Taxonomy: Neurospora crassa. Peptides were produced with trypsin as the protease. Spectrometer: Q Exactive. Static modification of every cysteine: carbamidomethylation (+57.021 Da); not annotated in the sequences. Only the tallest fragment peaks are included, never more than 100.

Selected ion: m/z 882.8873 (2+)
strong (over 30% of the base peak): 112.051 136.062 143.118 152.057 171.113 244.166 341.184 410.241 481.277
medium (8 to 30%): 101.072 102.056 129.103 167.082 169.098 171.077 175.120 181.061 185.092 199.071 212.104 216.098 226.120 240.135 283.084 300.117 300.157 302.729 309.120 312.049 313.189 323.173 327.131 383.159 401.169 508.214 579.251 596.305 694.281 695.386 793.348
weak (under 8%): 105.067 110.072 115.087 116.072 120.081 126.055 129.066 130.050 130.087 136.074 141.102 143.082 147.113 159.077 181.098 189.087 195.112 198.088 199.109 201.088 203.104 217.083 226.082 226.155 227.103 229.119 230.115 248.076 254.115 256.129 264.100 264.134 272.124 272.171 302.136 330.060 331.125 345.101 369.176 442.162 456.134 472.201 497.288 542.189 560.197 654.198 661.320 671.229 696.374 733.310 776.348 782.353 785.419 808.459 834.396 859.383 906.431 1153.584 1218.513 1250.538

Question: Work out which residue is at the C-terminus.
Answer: Lysine, i.e. K.

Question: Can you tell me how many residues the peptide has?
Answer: The peptide is 16 residues long.

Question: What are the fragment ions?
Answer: 147.113 (y1), 244.166 (y2), 508.214 (y4), 579.251 (y5), 694.281 (y6), 793.348 (y7), 906.431 (y8), 1250.538 (y11), 733.310 (y13^2+), 171.113 (b2), 300.157 (b3), 129.103 (y1-H2O), 130.087 (y1-NH3), 226.155 (y2-H2O), 313.189 (y3-H3PO4), 410.241 (y4-H3PO4), 481.277 (y5-H3PO4), 596.305 (y6-H3PO4), 808.459 (y8-H3PO4), 369.176 (b4-H2O), 143.118 (a2), 331.125 (internal-SQD), 101.072 (Q immonium), 102.056 (E immonium)

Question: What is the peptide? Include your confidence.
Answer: AVESQDNDIVDAPS[+79.9663]PK (prob. 99%)

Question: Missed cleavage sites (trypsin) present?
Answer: None were missed.

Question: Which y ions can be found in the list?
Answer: y1, y2, y4, y5, y6, y7, y8, y11 and y13.